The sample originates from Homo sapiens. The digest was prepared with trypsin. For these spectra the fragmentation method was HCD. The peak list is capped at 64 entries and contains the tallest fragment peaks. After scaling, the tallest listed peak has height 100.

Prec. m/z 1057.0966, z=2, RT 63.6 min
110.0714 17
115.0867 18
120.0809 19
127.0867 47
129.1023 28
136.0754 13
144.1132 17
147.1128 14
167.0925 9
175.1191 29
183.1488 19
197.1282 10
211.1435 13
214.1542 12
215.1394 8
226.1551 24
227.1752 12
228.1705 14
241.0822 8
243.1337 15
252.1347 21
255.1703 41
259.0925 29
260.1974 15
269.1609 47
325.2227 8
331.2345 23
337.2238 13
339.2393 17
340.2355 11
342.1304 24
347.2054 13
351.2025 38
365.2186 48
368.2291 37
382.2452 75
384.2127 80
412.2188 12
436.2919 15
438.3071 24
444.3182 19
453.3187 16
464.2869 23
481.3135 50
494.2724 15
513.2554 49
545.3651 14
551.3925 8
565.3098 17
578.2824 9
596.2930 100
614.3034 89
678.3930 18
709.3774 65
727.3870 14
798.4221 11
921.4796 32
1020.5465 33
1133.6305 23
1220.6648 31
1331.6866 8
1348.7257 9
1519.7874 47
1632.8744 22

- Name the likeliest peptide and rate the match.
  1. (+43.01)-LPKVIGNQSLVNELAFTAR, probability 0.98

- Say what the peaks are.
  y1 at 175.1191 | y3 at 347.2054 | y4 at 494.2724 | y5 at 565.3098 | y6 at 678.3930 | y8 at 921.4796 | y9 at 1020.5465 | y10 at 1133.6305 | y11 at 1220.6648 | y12 at 1348.7257 | y14 at 1519.7874 | y15 at 1632.8744 | b3 at 382.2452 | b4 at 481.3135 | y12-NH3 at 1331.6866 | b3-NH3 at 365.2186 | b4-NH3 at 464.2869 | a1 at 129.1023 | a2 at 226.1551 | a4 at 453.3187 | PKV internal at 325.2227 | PKVI internal at 438.3071 | imm F at 120.0809

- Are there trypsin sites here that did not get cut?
  1 found, after K3.